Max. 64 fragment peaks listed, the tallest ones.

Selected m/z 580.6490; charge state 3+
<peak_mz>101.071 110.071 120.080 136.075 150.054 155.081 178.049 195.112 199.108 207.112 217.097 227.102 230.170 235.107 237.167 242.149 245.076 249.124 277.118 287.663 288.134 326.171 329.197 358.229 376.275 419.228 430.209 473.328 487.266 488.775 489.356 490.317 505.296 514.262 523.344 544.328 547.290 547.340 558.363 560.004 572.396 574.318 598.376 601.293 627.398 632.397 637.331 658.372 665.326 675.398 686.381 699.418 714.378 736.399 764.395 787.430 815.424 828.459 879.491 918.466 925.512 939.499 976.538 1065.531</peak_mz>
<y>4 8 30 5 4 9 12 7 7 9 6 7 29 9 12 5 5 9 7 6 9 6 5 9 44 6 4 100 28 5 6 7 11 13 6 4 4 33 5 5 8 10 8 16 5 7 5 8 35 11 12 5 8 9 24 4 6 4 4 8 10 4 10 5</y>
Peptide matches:
- (tmt)-QFC(cam)VPGFQGNK(tmt), 99%
Chemical formula: C73[13C]8H124N18[15N]2O20S | Theoretical neutral mass: 1738.9231 Da | Mass error: +1.2 ppm | Explained intensity: 41% | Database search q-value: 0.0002 | From protein: Choline transporter-like protein (SLC44A2, A0ABI8AKK4) | Residues: 137-147 | Organism: Felis catus | Order not shown by the fragments: none
Peaks accounted for: 101.07 imm Q | 120.08 imm F | 230.17 whole tag | 358.23 b1 | 376.28 y1 | 430.21 int. PGFQ | 488.78 y7²⁺ | 490.32 y2 | 505.30 b2 | 547.34 y3 | 637.33 a3 | 658.37 y4-NH3 | 665.33 b3 | 675.40 y4 | 736.40 a4 | 764.40 b4 | 879.49 y6 | 918.47 b6 | 976.54 y7 | 1065.53 b7

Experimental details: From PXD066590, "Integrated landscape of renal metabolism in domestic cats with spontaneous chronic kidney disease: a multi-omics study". The sample analysed here came from Felis catus. Experimental condition: material: kidney medulla. The proteins had been digested by trypsin. Note that the instrument was Orbitrap Fusion Lumos.